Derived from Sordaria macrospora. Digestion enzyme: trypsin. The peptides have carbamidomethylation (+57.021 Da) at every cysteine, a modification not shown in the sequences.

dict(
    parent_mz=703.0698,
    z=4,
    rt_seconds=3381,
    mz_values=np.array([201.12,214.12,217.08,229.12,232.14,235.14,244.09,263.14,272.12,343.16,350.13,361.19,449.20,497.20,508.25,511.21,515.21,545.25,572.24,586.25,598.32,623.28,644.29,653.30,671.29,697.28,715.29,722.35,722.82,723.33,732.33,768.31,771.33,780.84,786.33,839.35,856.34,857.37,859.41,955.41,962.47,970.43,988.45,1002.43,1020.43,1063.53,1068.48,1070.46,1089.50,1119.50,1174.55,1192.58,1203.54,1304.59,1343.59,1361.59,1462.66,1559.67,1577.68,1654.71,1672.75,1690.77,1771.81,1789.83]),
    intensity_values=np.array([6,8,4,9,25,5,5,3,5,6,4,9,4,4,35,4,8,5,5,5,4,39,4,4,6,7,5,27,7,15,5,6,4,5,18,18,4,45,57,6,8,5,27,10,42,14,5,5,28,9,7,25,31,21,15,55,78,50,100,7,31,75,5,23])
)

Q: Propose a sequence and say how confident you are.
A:
1) AAEGGEGVDAYVIDTGTNTEHVDFEGR - 99%

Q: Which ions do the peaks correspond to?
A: 201.12: ID-CO internal, 217.08: DT internal, 229.12: ID internal, 232.14: y(2)+, 235.14: YV-CO internal, 244.09: EGG internal, 263.14: YV internal, 272.12: b(3)+, 343.16: GEGV internal, 350.13: DAY internal, 361.19: y(3)+, 449.20: VDAY internal, 497.20: b(6)-H2O+, 508.25: y(4)+, 515.21: b(6)+, 545.25: y(9)++, 572.24: b(7)+, 623.28: y(5)+, 644.29: y(11)-NH3++, 653.30: b(8)-H2O+, 671.29: b(8)+, 722.35: y(6)+, 722.82: y(13)-H2O++, 768.31: b(9)-H2O+, 780.84: y(14)-NH3++, 786.33: b(9)+, 839.35: b(10)-H2O+, 857.37: b(10)+, 859.41: y(7)+, 970.43: y(8)-H2O+, 988.45: y(8)+, 1002.43: b(11)-H2O+, 1020.43: b(11)+, 1089.50: y(9)+, 1119.50: b(12)+, 1203.54: y(10)+, 1304.59: y(11)+, 1343.59: y(12)-H2O+, 1361.59: y(12)+, 1462.66: y(13)+, 1559.67: y(14)-H2O+, 1577.68: y(14)+, 1672.75: y(15)-H2O+, 1690.77: y(15)+, 1771.81: y(16)-H2O+, 1789.83: y(16)+

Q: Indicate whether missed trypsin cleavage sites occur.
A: None.